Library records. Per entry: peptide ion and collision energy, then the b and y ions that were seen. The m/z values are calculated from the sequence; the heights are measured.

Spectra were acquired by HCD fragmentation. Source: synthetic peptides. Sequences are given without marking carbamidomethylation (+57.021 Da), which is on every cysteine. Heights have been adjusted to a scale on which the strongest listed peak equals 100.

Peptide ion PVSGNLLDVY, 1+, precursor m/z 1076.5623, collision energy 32
{197.128, 21%} b2
{281.150, 2%} y2
{284.160, 26%} b3
{341.182, 8%} b4
{455.225, 52%} b5
{568.309, 99%} b6
{681.393, 36%} b7
{796.420, 100%} b8
{895.488, 20%} b9

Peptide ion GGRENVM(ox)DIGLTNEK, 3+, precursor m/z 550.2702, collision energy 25
{147.113, 1%} y1
{271.151, 1%} b3
{276.155, 1%} y2
{307.156, 3%} b6^2
{380.674, 10%} b7^2
{387.721, 4%} y7^2
{390.198, 4%} y3
{438.187, 39%} b8^2
{491.246, 13%} y4
{494.729, 7%} b9^2
{514.237, 8%} b5
{518.753, 6%} y9^2
{523.240, 2%} b10^2
{568.287, 2%} y10^2
{604.330, 9%} y5
{613.305, 22%} b6
{661.352, 100%} y6
{760.341, 9%} b7
{774.436, 9%} y7
{875.368, 27%} b8
{889.463, 20%} y8
{1036.498, 3%} y9
{1045.473, 2%} b10

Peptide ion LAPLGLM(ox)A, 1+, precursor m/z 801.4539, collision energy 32
{237.090, 28%} y2
{282.181, 10%} b3
{350.174, 9%} y3
{395.265, 3%} b4
{407.196, 10%} y4
{452.287, 15%} b5
{520.280, 5%} y5
{565.371, 9%} b6
{617.333, 100%} y6
{688.370, 5%} y7

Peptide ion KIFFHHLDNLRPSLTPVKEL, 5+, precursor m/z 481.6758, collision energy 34
{132.102, 15%} y1
{242.186, 7%} b2
{261.145, 2%} y2
{293.184, 100%} y5^2
{343.708, 4%} y6^2
{389.239, 65%} y3
{405.724, 11%} b6^2
{462.266, 7%} b7^2
{474.598, 5%} b11^3
{488.308, 20%} y4
{519.780, 5%} b8^2
{535.960, 56%} b13^3
{573.654, 20%} b14^3
{576.801, 4%} b9^2
{585.361, 73%} y5
{607.337, 4%} b15^3
{673.382, 13%} b5
{711.394, 2%} b11^2
{803.436, 15%} b13^2
{810.441, 2%} b6
{859.978, 4%} b14^2
{910.502, 2%} b15^2

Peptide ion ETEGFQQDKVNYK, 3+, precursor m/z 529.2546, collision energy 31
{147.113, 15%} y1
{231.098, 8%} b2
{310.176, 16%} y2
{326.195, 3%} y5^2
{383.708, 6%} y6^2
{424.219, 16%} y3
{447.738, 7%} y7^2
{511.767, 20%} y8^2
{523.287, 13%} y4
{585.301, 31%} y9^2
{613.812, 100%} y10^2
{651.382, 12%} y5
{678.333, 34%} y11^2
{728.857, 5%} y12^2
{766.409, 16%} y6
{894.468, 16%} y7
{1022.527, 6%} y8

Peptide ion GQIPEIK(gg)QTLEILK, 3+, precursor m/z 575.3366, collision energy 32
{147.113, 13%} y1
{186.087, 78%} b2
{187.144, 4%} y3^2
{260.197, 13%} y2
{299.171, 9%} b3
{373.281, 4%} y3
{502.324, 7%} y4
{543.830, 5%} y8^2
{600.372, 5%} y9^2
{615.408, 6%} y5
{664.893, 2%} y10^2
{713.419, 100%} y11^2
{716.455, 10%} y6
{769.961, 18%} y12^2
{844.514, 11%} y7
{1086.652, 7%} y8
{1199.736, 6%} y9
{1328.778, 3%} y10